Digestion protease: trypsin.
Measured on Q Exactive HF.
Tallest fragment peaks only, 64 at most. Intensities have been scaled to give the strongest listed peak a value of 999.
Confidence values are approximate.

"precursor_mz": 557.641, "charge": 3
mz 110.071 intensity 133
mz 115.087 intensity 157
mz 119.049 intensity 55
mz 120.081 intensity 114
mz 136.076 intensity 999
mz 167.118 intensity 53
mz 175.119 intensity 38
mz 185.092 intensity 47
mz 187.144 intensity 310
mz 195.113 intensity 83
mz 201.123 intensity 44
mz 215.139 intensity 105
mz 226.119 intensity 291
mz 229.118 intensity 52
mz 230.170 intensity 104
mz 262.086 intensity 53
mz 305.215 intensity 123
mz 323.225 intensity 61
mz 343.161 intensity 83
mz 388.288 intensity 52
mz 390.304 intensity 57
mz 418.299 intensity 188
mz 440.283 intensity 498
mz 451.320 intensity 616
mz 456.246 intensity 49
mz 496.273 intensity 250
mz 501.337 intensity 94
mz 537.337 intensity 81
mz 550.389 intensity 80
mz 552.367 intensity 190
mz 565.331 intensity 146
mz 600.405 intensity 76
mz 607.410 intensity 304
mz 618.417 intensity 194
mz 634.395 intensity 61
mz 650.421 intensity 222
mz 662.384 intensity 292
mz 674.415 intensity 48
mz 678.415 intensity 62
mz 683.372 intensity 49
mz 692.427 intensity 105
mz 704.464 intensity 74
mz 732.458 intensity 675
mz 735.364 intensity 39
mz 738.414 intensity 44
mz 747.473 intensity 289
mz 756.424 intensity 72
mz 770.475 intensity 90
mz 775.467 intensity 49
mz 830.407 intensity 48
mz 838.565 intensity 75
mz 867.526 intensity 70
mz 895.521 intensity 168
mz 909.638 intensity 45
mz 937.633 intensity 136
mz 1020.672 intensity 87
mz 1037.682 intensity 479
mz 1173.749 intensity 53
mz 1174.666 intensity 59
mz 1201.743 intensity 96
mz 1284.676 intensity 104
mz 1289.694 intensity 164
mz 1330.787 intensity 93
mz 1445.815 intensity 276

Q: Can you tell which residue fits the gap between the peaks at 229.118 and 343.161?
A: Gap 114.043: asparagine (N), residue mass 114.043.

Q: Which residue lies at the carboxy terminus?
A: The residue is lysine (K).

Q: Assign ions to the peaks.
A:
immonium Y 136.076
a2 201.123
b2 229.118
tag ion 305.215
b3 343.161
y1 451.320
b4 456.246
y2 550.389
y3 607.410
b6 683.372
y4 770.475
b7 830.407

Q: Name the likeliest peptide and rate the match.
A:
1. LDNLLNM(+15.99)AYGVK(+304.21) - 99%